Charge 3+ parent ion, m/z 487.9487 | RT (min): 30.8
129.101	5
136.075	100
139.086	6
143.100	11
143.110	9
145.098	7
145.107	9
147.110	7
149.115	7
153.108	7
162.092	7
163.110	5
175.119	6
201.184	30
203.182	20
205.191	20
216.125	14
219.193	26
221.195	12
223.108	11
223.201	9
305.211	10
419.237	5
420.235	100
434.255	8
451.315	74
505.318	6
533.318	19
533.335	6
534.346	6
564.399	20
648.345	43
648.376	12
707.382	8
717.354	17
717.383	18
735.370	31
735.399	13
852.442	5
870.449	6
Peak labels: 136.075 = imm. Y, 305.211 = tag ion, 420.235 = b1+, 451.315 = y1+, 505.318 = a2+, 533.318 = b2+, 564.399 = y2+, 648.345 = b3+, 707.382 = a4+, 735.370 = b4+
Peptide call: (+304.21)-DLDSYLK(+304.21)
Conf.: 99%
Modified residues: an iTRAQ 8-plex tag on the N-terminus and an iTRAQ 8-plex tag on K7
Formula: C52[13C]14H108N14[15N]2O20
Theoretical neutral mass: 1460.8336 Da
Bonds covered: 6 of 6
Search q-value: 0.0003
Protein match: CCR4-NOT transcription complex subunit 1 (CNOT1, A0ABI7VZ54)
Residues: 2179-2185
Organism: Felis catus
Measured neutral mass: 1460.824 Da
Order taken from the database: none

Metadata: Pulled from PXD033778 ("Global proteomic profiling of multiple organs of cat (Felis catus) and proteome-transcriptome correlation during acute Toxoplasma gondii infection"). Species: Felis catus. The sample: time: 7 days post-infection. The protein sample was treated with trypsin for digestion. The measurements were made on TripleTOF 5600.